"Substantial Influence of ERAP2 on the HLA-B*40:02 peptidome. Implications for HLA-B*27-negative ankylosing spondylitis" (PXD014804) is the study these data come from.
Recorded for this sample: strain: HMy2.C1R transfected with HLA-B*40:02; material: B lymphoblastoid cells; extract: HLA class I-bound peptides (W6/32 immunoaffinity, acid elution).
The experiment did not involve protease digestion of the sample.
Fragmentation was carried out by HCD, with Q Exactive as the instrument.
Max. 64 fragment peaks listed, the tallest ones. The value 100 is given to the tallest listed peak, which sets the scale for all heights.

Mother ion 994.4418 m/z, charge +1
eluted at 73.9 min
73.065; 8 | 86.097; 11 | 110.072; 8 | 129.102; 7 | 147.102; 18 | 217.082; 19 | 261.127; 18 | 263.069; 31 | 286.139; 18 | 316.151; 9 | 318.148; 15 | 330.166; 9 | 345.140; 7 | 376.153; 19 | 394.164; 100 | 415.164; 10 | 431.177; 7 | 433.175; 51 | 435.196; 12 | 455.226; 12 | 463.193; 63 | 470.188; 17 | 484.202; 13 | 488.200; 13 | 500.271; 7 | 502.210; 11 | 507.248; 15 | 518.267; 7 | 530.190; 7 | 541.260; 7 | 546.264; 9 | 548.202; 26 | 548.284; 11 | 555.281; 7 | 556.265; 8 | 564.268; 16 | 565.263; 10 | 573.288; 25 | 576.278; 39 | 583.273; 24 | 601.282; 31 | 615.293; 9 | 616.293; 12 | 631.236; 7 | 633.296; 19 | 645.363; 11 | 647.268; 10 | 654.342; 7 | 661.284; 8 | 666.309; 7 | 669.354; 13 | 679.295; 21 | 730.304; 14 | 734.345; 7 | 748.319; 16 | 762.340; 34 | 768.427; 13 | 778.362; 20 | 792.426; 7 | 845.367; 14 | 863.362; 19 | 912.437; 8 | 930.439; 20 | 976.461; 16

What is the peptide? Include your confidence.
SEVDGLM(+15.99)DL
Confidence: 99%

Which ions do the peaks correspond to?
| m/z | ion |
|---|---|
| 394.164 | y3 |
| 507.248 | y4 |
| 564.268 | y5 |
| 679.295 | y6 |
| 778.362 | y7 |
| 217.082 | b2 |
| 316.151 | b3 |
| 431.177 | b4 |
| 488.200 | b5 |
| 601.282 | b6 |
| 748.319 | b7 |
| 330.166 | y3-CH4SO |
| 376.153 | y3-H2O |
| 500.271 | y5-CH4SO |
| 546.264 | y5-H2O |
| 661.284 | y6-H2O |
| 470.188 | b5-H2O |
| 583.273 | b6-H2O |
| 730.304 | b7-H2O |
| 573.288 | a6 |
| 930.439 | p-CH4SO |
| 286.139 | internal DGL |
| 318.148 | internal GLM(+15.99) |
| 433.175 | internal DGLM(+15.99) |
| 86.097 | immonium L/I |

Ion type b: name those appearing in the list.
b2, b3, b4, b5, b6 and b7.

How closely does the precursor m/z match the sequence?
With a calculated m/z of 994.4398, the error comes to +2.1 ppm.